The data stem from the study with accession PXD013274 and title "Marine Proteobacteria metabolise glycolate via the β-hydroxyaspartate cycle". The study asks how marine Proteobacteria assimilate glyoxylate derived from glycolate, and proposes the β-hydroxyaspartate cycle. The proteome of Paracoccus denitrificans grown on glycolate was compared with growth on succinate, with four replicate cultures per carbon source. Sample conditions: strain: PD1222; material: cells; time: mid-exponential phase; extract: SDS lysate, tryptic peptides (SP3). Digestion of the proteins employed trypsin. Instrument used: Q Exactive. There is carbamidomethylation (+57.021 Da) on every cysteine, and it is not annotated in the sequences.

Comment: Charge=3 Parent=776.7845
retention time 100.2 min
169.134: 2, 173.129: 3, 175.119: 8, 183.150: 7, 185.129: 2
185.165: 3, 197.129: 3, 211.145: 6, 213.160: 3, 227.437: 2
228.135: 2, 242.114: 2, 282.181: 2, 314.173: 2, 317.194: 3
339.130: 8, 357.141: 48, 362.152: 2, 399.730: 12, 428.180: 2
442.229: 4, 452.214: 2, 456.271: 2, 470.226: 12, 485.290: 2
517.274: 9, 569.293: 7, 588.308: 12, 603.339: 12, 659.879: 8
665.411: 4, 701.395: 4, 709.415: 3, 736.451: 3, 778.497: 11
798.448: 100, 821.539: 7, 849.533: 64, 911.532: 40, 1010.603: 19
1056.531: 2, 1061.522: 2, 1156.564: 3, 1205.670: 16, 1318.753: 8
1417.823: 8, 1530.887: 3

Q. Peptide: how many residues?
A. Its length is 24 residues.

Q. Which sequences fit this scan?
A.
- IAGRPVALAPGSDLVLPLAAEAAR	99%

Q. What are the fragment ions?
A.
  798.448 y8
  849.533 b9
  357.141 int(PGSD)
  911.532 y9
  1010.603 y10
  1205.670 b13
  588.308 y6
  470.226 int(PGSDL)
  399.730 y8^2+
  603.339 b13^2+
  778.497 b8
  517.274 y5
  175.119 y1
  1417.823 b15
  659.879 b14^2+
  1318.753 b14
  821.539 a9
  569.293 int(PGSDLV)
  183.150 int(LP-28)
  211.145 int(LP)
  665.411 b7
  701.395 y7
  197.129 int(PV)
  709.415 b15^2+
  317.194 y3
  185.165 int(LV-28)
  213.160 int(LV)
  185.129 b2
  242.114 int(PGS)
  169.134 int(PV-28)
  456.271 y9^2+
  282.181 int(LAP)

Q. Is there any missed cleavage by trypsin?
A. No site was missed.

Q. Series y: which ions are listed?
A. y1, y3, y5, y6, y7, y8, y9 and y10.

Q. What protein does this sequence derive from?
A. Glycosyl transferase, WecB/TagA/CpsF family (Pden_0834, A1B0A2), residues 77 to 100.